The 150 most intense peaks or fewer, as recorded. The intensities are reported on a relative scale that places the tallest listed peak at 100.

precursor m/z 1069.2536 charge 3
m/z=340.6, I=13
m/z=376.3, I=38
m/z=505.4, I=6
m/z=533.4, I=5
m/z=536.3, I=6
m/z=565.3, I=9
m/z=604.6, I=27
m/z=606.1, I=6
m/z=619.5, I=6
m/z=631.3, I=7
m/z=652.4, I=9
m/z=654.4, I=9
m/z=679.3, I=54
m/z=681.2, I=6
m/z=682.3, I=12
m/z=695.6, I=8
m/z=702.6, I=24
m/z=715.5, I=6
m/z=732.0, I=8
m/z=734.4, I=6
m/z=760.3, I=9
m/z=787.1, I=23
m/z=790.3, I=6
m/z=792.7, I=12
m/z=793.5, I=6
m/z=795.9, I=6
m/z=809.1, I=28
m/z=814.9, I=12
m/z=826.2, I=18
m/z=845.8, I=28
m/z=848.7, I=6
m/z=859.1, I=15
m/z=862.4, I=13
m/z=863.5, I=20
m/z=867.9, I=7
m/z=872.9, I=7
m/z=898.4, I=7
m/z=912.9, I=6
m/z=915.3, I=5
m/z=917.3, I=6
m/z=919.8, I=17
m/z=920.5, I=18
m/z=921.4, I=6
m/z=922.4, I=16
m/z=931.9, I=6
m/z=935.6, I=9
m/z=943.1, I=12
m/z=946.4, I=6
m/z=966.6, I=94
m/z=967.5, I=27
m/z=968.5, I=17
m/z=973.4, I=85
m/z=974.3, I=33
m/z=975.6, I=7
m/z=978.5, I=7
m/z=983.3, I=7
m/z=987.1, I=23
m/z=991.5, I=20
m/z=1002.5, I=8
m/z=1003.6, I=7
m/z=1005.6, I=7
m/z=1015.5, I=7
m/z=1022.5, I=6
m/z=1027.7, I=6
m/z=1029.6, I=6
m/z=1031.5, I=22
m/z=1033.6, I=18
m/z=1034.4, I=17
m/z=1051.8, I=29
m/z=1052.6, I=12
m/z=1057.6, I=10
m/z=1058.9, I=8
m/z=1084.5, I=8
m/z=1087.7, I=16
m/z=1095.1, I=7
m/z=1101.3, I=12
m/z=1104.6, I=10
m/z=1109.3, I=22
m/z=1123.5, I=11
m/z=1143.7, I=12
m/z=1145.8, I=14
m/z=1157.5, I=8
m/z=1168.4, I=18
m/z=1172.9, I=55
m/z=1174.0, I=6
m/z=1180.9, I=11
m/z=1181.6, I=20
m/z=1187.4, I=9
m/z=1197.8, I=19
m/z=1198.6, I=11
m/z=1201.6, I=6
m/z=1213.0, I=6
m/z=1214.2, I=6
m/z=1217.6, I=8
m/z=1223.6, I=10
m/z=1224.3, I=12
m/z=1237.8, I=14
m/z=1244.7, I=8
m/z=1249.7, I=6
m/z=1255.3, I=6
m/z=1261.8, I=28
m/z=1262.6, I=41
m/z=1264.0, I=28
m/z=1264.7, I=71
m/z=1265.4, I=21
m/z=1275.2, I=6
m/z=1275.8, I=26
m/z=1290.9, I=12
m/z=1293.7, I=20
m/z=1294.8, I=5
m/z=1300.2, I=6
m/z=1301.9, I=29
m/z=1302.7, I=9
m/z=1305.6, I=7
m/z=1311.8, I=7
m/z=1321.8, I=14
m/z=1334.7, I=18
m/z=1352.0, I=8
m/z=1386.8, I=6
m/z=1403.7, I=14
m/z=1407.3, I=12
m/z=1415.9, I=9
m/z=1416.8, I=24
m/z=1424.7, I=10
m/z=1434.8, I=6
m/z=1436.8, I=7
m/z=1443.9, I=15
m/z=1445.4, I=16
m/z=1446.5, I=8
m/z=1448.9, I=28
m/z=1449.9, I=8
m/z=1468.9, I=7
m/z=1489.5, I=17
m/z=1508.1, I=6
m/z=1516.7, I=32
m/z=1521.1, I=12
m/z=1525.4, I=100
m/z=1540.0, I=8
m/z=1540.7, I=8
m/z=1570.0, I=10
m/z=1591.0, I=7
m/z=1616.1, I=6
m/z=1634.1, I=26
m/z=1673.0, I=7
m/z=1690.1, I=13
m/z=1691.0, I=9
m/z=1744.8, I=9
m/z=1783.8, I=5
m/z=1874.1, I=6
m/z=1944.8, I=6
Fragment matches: y1 = 376.3, y2 = 505.4, a3 = 536.3, y3 = 604.6, b4 = 679.3, b11^2 = 702.6, y4-H2O = 715.5, y9^2 = 795.9, y5 = 862.4, b14^2 = 872.9, b6 = 920.5, b6+i = 921.4, y13^2 = 973.4, y6 = 991.5, b7-H2O = 1015.5, b7 = 1033.6, b15^2 = 1051.8, y7 = 1104.6, y16^2 = 1143.7, b17^2 = 1172.9, b9-NH3 = 1244.7, b9 = 1261.8, y18^2 = 1264.7, b19^2 = 1301.9, y19^2 = 1321.8, b11 = 1403.7, b21^2 = 1415.9, y8-H2O = 1443.9, y21^2 = 1445.4, b12 = 1516.7, y9 = 1591.0, y10-NH3 = 1673.0, y10 = 1690.1, y10+i = 1691.0, b14 = 1744.8, y12 = 1874.1
Rank 1: [+229.1629]-SSC[+57.0215]DLQILDAAIVEK[+229.1629]IEEEVEK[+229.1629]
Certainty: very high
Modified residues: a TMT 6/10/11-plex tag on the N-terminus, carbamidomethylation on C3, a TMT 6/10/11-plex tag on K15 and a TMT 6/10/11-plex tag on K22 | Elemental formula: C131[13C]12H240N29[15N]3O47S | Calculated monoisotopic mass: 3204.7408 Da | Precursor mass error: -0.6 ppm | Share of listed intensity explained: 33% | Cleavages seen: 17 of 21 | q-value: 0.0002 | Source protein: 5'-3' exoribonuclease 1 (XRN1, Q8IZH2) | Residues: 1045-1066 | Species: Homo sapiens | Precursor neutral mass: 3204.739 Da

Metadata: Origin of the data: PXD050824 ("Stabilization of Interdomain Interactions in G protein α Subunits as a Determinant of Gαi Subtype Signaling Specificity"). The biological material was derived from Homo sapiens. For digestion, trypsin was used. Acquired on Orbitrap Fusion with CID. Fragment masses are of low resolution, good to about 0.5 m/z.